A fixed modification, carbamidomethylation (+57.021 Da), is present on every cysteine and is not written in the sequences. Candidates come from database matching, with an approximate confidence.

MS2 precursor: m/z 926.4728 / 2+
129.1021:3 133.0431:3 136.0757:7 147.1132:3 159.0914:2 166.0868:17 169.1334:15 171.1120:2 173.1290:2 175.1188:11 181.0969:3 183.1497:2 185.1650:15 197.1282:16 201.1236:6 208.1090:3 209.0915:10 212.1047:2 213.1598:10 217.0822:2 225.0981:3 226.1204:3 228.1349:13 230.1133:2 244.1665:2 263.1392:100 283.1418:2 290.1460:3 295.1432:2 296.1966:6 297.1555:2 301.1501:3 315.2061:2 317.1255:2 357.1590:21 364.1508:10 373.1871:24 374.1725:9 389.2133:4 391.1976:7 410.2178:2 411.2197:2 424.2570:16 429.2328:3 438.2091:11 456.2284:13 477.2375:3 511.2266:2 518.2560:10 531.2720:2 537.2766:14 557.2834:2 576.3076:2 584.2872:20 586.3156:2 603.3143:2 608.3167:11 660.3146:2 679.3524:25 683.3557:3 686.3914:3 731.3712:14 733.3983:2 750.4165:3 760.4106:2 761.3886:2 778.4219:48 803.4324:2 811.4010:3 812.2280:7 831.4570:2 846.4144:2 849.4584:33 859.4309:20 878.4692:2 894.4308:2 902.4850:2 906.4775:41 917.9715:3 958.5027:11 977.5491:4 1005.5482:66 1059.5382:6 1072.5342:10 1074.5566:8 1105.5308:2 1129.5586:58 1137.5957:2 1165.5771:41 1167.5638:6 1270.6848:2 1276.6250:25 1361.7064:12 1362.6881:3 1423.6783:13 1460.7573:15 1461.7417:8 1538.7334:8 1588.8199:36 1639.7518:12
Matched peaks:
y(1)	175.1188
y(2)	290.1460
y(3)	389.2133
y(4)	518.2560
y(6)	731.3712
y(7)	859.4309
y(8)	958.5027
y(9)	1072.5342
y(10)	1129.5586
y(11)	1276.6250
y(12)	1423.6783
y(13)	1538.7334
y(14)	1639.7518
b(2)	213.1598
b(4)	429.2328
b(5)	576.3076
b(8)	894.4308
b(3)-H2O	296.1966
b(4)-H2O	411.2197
a(2)	185.1650
int. TDF	364.1508
Top hit: LVTDFFGNVQNVEVDR (prob. 90%)
Mods: none | Chemical formula: C82H126N22O27 | Monoisotopic mass: 1850.9163 Da | Precursor mass error: +8.0 ppm | Intensity explained: 24% | Bonds covered: 13 of 15 | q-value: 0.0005 | Protein: GPI-anchor transamidase (SMACR_00794, A0A8S8ZV84) | Position in protein: 290-305 | Order not fixed by the main ion series: L1-V2, N11-V12

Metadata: Organism(s): Sordaria macrospora. Sample details: material: mycelium; medium: biomalt maize medium (BMM), liquid; time: 3 days growth; extract: anti-TagRFP-T pulldown, in-gel tryptic digest. Enzyme: trypsin. The measurements were made on Q Exactive HF. Peaks come from MaxQuant's processed lists, in which most multiply charged fragments are given as 1+.